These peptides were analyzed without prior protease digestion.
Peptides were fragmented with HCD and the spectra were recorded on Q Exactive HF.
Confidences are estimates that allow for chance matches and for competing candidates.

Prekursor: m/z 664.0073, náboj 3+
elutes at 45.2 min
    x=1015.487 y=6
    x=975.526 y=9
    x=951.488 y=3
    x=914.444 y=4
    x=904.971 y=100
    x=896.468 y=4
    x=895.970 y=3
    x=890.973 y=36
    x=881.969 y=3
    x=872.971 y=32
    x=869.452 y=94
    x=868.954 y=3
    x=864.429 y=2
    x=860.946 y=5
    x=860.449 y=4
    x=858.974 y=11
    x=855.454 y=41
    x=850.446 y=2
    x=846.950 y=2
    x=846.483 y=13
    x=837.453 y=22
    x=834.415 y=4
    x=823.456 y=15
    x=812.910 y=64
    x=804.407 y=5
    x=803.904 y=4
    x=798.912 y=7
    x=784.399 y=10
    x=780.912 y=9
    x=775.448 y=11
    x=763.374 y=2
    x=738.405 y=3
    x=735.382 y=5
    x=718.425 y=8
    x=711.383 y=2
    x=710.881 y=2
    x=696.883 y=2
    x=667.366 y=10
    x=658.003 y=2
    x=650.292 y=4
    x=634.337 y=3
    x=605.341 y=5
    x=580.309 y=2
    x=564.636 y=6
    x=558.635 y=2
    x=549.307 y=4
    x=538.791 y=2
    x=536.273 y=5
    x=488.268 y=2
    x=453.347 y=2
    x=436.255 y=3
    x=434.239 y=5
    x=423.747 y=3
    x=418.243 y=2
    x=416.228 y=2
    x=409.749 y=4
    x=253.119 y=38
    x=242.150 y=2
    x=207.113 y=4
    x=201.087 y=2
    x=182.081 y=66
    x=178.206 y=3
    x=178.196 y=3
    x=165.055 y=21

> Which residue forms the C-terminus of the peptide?
Y, that is, tyrosine.

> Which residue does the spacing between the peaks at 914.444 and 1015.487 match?
Observed difference: 101.043. Matching residue: threonine (T). Residue mass: 101.048.

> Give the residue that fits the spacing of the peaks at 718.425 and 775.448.
The distance between the peaks is 57.023, which fits the residue mass of glycine (G), 57.021.

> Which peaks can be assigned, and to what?
y1 182.081; int. AE 201.087; int. LGA 242.150; y2 253.119; b8 2+ 423.747; b9 2+ 488.268; b10 2+ 538.791; b11-H2O 2+ 580.309; b5 605.341; prec-H2O 3+ 658.003; b12 2+ 667.366; b13 2+ 710.881; b13 2+ 13C 711.383; b6 718.425; b7 775.448; b14 2+ 784.399; b15-H2O 2+ 803.904; b15-H2O 2+ 13C 804.407; b15 2+ 812.910; b8 846.483; y8-CH4SO 850.446; b16-H2O 2+ 860.449; b16-NH3 2+ 860.946; b16 2+ 869.452; b17-H2O 2+ 895.970; b17-H2O 2+ 13C 896.468; b17 2+ 904.971; y8 914.444; y9-CH4SO 951.488; b9 975.526; y9 1015.487

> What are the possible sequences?
SVRVYLGAETTRSM(ox)GLAY, probability 99%

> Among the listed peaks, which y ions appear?
y1, y2, y8 and y9.

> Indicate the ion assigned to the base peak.
The annotation at m/z 904.971 is b17 2+, which stands for the first 17 residues (SVRVYLGAETTRSMGLA), charge 2+.

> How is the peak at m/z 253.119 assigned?
The signal at m/z 253.119 corresponds to y2, namely the last 2 residues (AY), charge 1+.